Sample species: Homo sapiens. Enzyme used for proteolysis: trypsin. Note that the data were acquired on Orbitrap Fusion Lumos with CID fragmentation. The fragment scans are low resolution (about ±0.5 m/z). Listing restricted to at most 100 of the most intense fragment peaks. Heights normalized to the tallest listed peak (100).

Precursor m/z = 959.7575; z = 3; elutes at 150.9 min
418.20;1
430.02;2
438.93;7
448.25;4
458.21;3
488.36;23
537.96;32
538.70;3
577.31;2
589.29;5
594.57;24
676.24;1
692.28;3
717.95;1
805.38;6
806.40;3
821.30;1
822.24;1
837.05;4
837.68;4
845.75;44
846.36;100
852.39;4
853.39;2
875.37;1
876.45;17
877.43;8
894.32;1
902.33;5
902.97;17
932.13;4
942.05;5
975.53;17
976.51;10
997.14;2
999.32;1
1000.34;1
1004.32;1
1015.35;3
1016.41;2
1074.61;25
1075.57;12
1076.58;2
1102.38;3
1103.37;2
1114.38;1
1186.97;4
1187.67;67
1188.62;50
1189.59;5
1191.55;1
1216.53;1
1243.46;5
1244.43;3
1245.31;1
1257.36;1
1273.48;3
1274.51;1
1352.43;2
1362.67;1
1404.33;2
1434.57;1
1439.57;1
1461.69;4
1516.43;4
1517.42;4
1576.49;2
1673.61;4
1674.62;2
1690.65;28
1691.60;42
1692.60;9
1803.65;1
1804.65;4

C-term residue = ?
R, that is, arginine.

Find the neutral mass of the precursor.
A neutral mass of 2876.251 Da follows from (m/z − 1.00728) × 3.

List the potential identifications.
[+229.1629]-DIMTDAVVIPC[+57.0215]C[+57.0215]GNSYC[+57.0215]DEC[+57.0215]IR
Estimated probability: 99%

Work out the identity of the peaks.
448.25 = y3, 577.31 = y4, 692.28 = y5, 852.39 = y6, 1015.35 = y7, 1102.38 = y8, 1216.53 = y9, 1273.48 = y10, 1690.65 = y13, 845.75 = y13^2+, 902.33 = y14^2+, 458.21 = b2, 589.29 = b3, 805.38 = b5, 876.45 = b6, 975.53 = b7, 488.36 = b7^2+, 1074.61 = b8, 537.96 = b8^2+, 1187.67 = b9, 594.57 = b9^2+, 932.13 = b15^2+, 1673.61 = y13-NH3, 806.40 = b5 isotope, 853.39 = y6 isotope, 877.43 = b6 isotope, 976.51 = b7 isotope, 1016.41 = y7 isotope, 1075.57 = b8 isotope, 1103.37 = y8 isotope, 1188.62 = b9 isotope, 1274.51 = y10 isotope, 1674.62 = y13-NH3 isotope

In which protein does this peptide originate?
E3 ubiquitin-protein ligase RBBP6 (RBBP6, Q7Z6E9), residues 264 to 285.